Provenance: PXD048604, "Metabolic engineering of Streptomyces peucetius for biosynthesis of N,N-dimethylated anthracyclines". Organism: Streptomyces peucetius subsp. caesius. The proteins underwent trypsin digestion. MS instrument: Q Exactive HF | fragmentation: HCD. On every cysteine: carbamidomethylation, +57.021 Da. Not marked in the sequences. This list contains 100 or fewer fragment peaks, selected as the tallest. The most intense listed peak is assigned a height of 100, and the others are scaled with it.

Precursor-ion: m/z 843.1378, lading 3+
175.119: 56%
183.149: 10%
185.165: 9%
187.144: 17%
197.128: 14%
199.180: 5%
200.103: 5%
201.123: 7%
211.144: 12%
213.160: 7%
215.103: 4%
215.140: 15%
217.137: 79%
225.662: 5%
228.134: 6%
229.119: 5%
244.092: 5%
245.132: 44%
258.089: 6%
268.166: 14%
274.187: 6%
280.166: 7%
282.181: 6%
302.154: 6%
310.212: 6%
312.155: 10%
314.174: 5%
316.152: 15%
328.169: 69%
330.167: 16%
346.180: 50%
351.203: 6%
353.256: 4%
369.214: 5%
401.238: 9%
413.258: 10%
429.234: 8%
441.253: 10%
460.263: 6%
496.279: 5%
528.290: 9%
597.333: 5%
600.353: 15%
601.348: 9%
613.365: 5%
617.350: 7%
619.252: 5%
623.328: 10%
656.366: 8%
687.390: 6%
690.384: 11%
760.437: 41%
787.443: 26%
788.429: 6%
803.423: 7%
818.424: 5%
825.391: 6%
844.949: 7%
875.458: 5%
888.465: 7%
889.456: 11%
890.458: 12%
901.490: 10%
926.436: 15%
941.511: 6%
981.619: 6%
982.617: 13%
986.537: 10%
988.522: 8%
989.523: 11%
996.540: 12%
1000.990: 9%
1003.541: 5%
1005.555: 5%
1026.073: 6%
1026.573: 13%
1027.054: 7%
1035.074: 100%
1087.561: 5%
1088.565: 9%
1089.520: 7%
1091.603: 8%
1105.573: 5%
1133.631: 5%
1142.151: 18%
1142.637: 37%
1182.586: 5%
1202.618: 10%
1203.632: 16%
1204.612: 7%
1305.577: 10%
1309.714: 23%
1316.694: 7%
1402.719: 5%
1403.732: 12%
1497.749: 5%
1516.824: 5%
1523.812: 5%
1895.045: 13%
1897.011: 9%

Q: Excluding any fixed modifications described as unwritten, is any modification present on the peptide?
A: None to report.

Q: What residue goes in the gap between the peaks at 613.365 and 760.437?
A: The match is phenylalanine (F): gap 147.072, residue mass 147.068.

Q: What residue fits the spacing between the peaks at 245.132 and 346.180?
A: The separation is 101.048, consistent with threonine (T) at residue mass 101.048.

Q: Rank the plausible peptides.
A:
  MITLPGLLDTEAIRKDFPILDR: near certain

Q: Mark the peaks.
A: [(175.119, "y1"), (183.149, "int(LP-CO)"), (187.144, "int(IT-CO)"), (197.128, "int(IT-H2O)"), (201.123, "int(LD-CO)"), (211.144, "int(LP)"), (215.140, "int(IT)"), (217.137, "a2"), (229.119, "int(LD)"), (245.132, "b2"), (268.166, "int(LPG)"), (312.155, "int(LDT-H2O)"), (328.169, "b3-H2O"), (330.167, "int(LDT)"), (346.180, "b3"), (369.214, "int(TLPG)"), (429.234, "y7-H2O++"), (441.253, "b4-H2O"), (496.279, "int(PGLLD)"), (613.365, "y5"), (760.437, "y6"), (787.443, "y13++"), (844.949, "y14++"), (875.458, "y7"), (901.490, "y15++"), (986.537, "y17++"), (1003.541, "y8"), (1026.073, "y18-H2O++"), (1026.573, "y18-NH3++"), (1035.074, "y18++"), (1091.603, "y19++"), (1133.631, "y20-NH3++"), (1142.151, "y20++"), (1142.637, "y9-NH3"), (1897.011, "b17-H2O")]

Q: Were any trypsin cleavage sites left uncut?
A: 2; cleavage was missed after R14 and K15.

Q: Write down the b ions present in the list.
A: b2 and b3.

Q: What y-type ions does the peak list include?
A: y1, y5, y6, y7, y8, y13, y14, y15, y17, y18, y19 and y20.